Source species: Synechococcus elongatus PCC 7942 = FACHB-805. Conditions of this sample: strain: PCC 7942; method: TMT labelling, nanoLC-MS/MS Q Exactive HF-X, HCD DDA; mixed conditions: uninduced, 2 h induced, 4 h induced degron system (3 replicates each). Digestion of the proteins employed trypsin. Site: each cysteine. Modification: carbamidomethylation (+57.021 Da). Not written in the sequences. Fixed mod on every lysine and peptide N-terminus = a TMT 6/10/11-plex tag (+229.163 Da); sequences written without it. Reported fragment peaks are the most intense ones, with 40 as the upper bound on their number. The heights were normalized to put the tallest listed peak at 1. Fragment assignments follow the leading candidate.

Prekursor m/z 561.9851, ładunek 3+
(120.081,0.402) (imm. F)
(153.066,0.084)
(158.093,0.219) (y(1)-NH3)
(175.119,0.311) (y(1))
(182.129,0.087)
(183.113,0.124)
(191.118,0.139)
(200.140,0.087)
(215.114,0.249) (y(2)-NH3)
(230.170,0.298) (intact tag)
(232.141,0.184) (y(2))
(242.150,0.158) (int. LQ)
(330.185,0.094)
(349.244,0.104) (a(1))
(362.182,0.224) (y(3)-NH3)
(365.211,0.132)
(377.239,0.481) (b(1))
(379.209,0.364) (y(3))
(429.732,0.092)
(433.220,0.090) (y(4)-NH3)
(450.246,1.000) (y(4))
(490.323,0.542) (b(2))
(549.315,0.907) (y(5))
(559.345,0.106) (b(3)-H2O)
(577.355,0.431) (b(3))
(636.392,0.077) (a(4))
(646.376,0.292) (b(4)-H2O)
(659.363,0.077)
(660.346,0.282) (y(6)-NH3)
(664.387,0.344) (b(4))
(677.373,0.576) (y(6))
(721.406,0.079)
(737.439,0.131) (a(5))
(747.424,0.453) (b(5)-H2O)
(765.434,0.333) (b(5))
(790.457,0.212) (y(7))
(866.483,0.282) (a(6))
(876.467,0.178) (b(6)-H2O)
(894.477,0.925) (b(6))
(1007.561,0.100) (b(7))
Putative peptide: FLSSTELQVAFGR, confident, 99%
Modifications: only the fixed ones
Monoisotopic mass: 1682.9195 Da
Mass error: +8.3 ppm
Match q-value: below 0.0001
Protein match: C-phycocyanin alpha subunit (cpcA1, P13530)
Protein positions: 19-31
Taxon: Synechococcus elongatus
Precursor neutral mass: 1682.933 Da
Order not fixed by the main ion series: none